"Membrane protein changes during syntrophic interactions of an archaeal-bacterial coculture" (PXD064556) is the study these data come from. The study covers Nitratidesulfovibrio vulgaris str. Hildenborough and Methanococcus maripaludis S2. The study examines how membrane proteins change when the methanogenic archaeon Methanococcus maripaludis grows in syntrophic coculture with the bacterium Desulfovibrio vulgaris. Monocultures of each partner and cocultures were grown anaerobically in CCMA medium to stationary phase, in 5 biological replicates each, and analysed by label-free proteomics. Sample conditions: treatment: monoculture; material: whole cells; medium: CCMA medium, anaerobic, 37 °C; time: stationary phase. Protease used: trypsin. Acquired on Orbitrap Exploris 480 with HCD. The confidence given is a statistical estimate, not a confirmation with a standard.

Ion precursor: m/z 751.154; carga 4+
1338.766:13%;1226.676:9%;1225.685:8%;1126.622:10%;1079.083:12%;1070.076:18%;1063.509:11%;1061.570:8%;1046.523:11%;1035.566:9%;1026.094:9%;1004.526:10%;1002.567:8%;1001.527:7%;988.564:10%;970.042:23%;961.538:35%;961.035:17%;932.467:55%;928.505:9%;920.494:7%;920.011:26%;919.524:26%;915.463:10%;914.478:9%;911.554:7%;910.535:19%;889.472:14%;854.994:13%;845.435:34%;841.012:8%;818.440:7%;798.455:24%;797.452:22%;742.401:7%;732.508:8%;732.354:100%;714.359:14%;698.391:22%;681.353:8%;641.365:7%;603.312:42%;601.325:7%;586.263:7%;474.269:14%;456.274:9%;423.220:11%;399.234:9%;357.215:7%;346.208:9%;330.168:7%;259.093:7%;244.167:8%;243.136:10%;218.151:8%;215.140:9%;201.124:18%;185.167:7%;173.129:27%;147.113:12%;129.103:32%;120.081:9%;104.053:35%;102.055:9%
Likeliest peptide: VKEVNQVISEVLKEIETMSLEEQQAK
Chance of being right: 0.99
Modifications: none
Monoisotopic mass: 3000.5689 Da
Explained intensity: 74%
Backbone bonds with an ion: 20 of 25
Protein: Glutamate--tRNA ligase (gltX, Q6LYI0)
Residues: 40-65
Observed mass: 3000.587 Da
Order not fixed by the main ion series: V1-E3, N5-Q6, S9-E10, K13-E14
Annotated peaks: 147.11: y1; 218.15: y2; 346.21: y3; 474.27: y4; 603.31: y5; 732.35: y6; 845.44: y7; 423.22: y7(2+); 932.47: y8; 1063.51: y9; 1046.52: y18(2+); 357.22: b3; 456.27: b4; 698.39: b6; 797.45: b7; 399.23: b7(2+); 910.54: b8; 1126.62: b10; 1225.69: b11; 1338.77: b12; 798.46: b14(2+); 854.99: b15(2+); 919.52: b16(2+); 970.04: b17(2+); 1035.57: b18(2+); 1079.08: b19(2+); 129.10: y1-18; 201.12: y2-17; 681.35: b6-17; 961.04: b17-18(2+); 961.54: b17-17(2+); 1070.08: b19-18(2+); 215.14: internal EI-28; 243.14: internal EI; 259.09: internal EE; 330.17: internal ISE; 102.06: Imm-E; 104.05: Imm-M